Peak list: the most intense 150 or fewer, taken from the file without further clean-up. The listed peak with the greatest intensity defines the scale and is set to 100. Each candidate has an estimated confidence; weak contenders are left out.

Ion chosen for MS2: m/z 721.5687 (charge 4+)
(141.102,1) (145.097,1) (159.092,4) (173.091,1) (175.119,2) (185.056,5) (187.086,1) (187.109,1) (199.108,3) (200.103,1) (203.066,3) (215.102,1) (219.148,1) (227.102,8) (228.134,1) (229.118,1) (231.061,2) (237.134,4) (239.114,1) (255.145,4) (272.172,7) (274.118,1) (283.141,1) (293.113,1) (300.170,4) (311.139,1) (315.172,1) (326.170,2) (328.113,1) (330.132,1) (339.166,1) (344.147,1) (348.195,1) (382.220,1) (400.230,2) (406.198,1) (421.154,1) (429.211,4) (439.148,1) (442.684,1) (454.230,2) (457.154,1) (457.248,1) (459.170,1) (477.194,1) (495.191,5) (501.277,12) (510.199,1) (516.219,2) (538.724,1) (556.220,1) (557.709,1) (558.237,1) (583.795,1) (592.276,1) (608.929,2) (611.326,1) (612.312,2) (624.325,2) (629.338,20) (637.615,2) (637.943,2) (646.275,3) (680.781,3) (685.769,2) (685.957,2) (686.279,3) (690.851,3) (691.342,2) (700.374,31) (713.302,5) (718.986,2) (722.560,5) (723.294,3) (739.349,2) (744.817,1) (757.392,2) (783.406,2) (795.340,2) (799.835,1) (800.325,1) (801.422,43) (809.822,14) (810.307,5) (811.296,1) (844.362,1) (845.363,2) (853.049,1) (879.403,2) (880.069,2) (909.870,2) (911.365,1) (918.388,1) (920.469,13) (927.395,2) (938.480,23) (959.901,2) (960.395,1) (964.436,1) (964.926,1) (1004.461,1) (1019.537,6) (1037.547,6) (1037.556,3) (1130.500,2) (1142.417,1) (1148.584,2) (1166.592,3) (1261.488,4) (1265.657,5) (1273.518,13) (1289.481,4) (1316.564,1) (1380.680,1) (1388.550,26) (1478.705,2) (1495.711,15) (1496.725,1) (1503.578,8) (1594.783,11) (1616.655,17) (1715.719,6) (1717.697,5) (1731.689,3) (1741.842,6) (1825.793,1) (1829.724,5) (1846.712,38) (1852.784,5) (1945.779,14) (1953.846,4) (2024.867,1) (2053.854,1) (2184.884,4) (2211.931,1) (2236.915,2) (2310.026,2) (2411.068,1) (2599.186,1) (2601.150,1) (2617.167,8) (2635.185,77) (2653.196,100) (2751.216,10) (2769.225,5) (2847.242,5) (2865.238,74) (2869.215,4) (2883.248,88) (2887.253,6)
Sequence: DDPEVQFSWFVDDVEVHTAQTQPR + a calcium ion in place of two protons (+37.947 Da) (site open)
Confidence: 0.90
What each peak is: y1+ at 175.119; y2+ at 272.172; y3+ at 400.230; y4+ at 501.277; y5+ at 629.338; y5++ at 315.172; y6+ at 700.374; y7+ at 801.422; y8+ at 938.480; y9+ at 1037.547; y10+ at 1166.592; y10++ at 583.795; y11+ at 1265.657; y12+ at 1380.680; y12++ at 690.851; y13+ at 1495.711; y14+ at 1594.783; y15+ at 1741.842; y22+ at 2653.196; b2+ at 231.061; b3+ at 328.113; b9+ at 1142.417; b10+ at 1289.481; b11+ at 1388.550; b12+ at 1503.578; b15+ at 1846.712; b16+ at 1945.779; y2-NH3+ at 255.145; y3-H2O+ at 382.220; y5-H2O+ at 611.326; y5-NH3+ at 612.312; y7-H2O+ at 783.406; y8-H2O+ at 920.469; y9-H2O+ at 1019.537; y10-H2O+ at 1148.584; y11-H2O++ at 624.325; y13-H2O++ at 739.349; y22-H2O+ at 2635.185; y23-NH3+ at 2751.216; b19-H2O+ at 2236.915; a2+ at 203.066; a10+ at 1261.488; prec+ at 2883.248; internal-TA-CO at 145.097; internal-TA at 173.091; internal-VD-CO at 187.109; internal-AQ at 200.103; internal-VD at 215.102; internal-VQ at 228.134; internal-VE at 229.118; internal-VH at 237.134; internal-HT at 239.114; internal-SW at 274.118; internal-VDD at 330.132; internal-DVE at 344.147; internal-AQTQ at 429.211; internal-DDVE at 459.170; W immonium at 159.092; y13+ isotope at 1496.725

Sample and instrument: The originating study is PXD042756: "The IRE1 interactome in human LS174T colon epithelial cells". The sample was taken from Homo sapiens. The sample: strain: LS174T; material: colon epithelial cell line. Digest: trypsin. The instrument in this experiment was Q Exactive. Multiply charged fragments may be listed at their singly charged m/z, since the data were charge-deconvoluted.